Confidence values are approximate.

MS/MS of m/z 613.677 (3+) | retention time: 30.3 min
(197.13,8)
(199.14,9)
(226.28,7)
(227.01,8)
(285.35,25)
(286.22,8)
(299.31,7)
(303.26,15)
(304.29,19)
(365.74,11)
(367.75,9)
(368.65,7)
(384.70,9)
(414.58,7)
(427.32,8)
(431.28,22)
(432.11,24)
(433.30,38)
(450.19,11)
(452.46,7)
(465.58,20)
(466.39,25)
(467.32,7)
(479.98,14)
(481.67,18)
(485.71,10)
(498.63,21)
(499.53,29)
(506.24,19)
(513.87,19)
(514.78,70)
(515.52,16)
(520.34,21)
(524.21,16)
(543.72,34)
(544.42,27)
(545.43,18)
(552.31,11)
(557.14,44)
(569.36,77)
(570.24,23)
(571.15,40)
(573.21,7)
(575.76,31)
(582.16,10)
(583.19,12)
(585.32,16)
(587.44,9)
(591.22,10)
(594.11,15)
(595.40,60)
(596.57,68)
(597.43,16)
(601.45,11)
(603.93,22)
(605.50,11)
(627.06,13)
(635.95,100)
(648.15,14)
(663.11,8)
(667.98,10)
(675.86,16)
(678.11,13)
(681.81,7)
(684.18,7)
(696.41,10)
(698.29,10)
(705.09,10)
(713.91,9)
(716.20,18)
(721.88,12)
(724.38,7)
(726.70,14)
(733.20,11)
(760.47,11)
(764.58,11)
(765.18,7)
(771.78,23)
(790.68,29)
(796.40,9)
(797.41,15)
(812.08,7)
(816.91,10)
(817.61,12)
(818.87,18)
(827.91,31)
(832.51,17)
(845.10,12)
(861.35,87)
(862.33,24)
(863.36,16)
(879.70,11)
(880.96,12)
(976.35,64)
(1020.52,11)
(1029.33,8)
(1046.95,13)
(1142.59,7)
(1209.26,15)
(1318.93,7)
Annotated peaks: y5²⁺ at 285.35; b8²⁺ at 450.19; b9²⁺ or y13³⁺ at 514.78; y5-NH3 or y14³⁺ at 552.31; y5 at 569.36; y5 isotope at 570.24; b10²⁺ at 571.15; b11-H2O²⁺ at 627.06; b11²⁺ at 635.95; b12²⁺ at 684.18; y6 at 698.29; y12²⁺ at 721.88; y13²⁺ at 771.78; y14²⁺ at 827.91
Candidate peptides:
1) LALVHDHIEIEPSPIR	confident
Modifications: none | Monoisotopic mass: 1838.0050 Da | Intensity explained: 24% | Bonds covered: 7 of 15 | Taxon: Akkermansia muciniphila | Residues the ladder does not order: L1-A2, H5-I8, E9-I10, S13-R16

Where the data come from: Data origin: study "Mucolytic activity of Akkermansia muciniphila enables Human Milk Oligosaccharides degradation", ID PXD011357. The sample was obtained from Akkermansia muciniphila ATCC BAA-835. The study asks whether Akkermansia muciniphila can grow on human milk and degrade human milk oligosaccharides using its mucin-degrading enzymes. Label-free proteomics compared cells grown in basal medium with purified mucin (15 h) against cells grown with 10% human milk (48 h), with 4 biological replicates each and each gel lane cut into three slices. Cell pellets lysed in SDS/DTT buffer by sonication; 40 µg protein run on a Bis-Tris gel, each lane cut into 3 slices, in-gel trypsin digestion; nLC-MS/MS on LTQ-Orbitrap XL, MaxQuant label-free quantification. The sample: strain: Muc T (ATCC BAA-835); material: cells; genotype: wild type; medium: basal medium with 0.5% purified mucin; time: 15 h. The protein sample was treated with trypsin for digestion. The fragments were produced by CID. MS2 resolution: low (0.5 m/z tolerance).